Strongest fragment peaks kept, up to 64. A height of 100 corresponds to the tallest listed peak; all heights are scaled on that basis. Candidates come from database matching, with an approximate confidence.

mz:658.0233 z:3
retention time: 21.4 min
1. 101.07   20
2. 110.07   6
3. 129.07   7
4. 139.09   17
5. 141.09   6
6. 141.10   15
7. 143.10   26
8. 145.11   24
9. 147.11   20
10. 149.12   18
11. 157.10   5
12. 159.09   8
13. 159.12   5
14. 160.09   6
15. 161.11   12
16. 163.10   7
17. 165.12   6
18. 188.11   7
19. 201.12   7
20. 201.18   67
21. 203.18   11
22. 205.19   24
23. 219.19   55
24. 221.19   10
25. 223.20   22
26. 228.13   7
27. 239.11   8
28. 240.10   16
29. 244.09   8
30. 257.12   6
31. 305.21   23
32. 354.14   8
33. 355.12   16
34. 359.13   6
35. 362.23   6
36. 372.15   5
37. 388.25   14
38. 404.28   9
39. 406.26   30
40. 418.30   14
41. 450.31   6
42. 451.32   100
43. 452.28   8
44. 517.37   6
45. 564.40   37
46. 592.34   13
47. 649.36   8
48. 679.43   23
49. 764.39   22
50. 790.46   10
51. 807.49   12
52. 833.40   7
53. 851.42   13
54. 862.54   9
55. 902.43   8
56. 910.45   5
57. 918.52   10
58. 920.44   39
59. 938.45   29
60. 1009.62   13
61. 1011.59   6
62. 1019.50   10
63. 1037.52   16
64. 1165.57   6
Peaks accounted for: 451.32 y1, 564.40 y2, 679.43 y3, 807.49 y4, 406.26 b1, 592.34 b2, 649.36 b3, 764.39 b4, 851.42 b5, 938.45 b6, 1037.52 b7, 1165.57 b8, 790.46 y4-NH3, 918.52 y5-NH3, 833.40 b5-H2O, 920.44 b6-H2O, 1019.50 b7-H2O, 910.45 a6, 359.13 internal WGD, 372.15 internal QQD, 101.07 imm. Q, 159.09 imm. W, 305.21 whole tag
Matches:
1) [+304.2054]-TWGDSSVQQDIK[+304.2054], high
Monoisotopic mass: 1971.0523 Da
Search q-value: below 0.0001
Precursor neutral mass: 1971.048 Da
Residues the ladder does not order: none

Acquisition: The sample was obtained from Acanthochromis polyacanthus. Conditions of this sample: material: whole brain; time: juvenile, 5 weeks old; extract: protein, tryptic peptides, SCX fractionated; mixed channels: control and elevated CO2 (short-term, long-term, inter-generational) for sensitive and tolerant parental phenotypes. Digest: trypsin. Mass spectrometer used: Q Exactive HF.